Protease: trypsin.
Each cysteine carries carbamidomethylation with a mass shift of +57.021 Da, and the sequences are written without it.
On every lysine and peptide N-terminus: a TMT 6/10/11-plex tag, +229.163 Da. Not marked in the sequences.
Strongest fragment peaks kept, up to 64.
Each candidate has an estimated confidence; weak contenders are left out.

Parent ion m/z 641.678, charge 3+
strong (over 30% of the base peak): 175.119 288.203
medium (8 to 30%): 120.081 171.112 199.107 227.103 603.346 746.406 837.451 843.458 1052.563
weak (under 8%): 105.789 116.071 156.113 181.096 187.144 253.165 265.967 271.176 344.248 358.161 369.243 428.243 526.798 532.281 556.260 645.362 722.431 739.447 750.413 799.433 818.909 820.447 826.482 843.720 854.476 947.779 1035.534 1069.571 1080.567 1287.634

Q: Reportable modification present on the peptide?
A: No, nothing to report.

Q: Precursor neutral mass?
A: Result 1922.012 Da; calc: (m/z − 1.00728) × 3.

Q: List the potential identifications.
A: RFSFSPEPTLEDIR 99%

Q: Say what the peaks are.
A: 175.12 (y1), 288.20 (y2), 532.28 (y4), 645.36 (y5), 746.41 (y6), 843.46 (y7), 1069.57 (y9), 854.48 (b5), 1080.57 (b7), 271.18 (y2-NH3), 603.35 (b3-NH3), 750.41 (b4-NH3), 837.45 (b5-NH3), 826.48 (a5), 171.11 (int. PT-CO), 181.10 (int. PT-H2O), 199.11 (int. PT), 227.10 (int. PE), 358.16 (int. LED), 556.26 (int. PTLED), 120.08 (immonium F)

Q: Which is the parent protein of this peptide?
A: dCTP pyrophosphatase 1 (DCTPP1, Q9H773), residues 22 to 35.

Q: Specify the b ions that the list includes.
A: b5 and b7.

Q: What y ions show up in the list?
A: y1, y2, y4, y5, y6, y7 and y9.

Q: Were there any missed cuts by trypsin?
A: 1, namely after R1.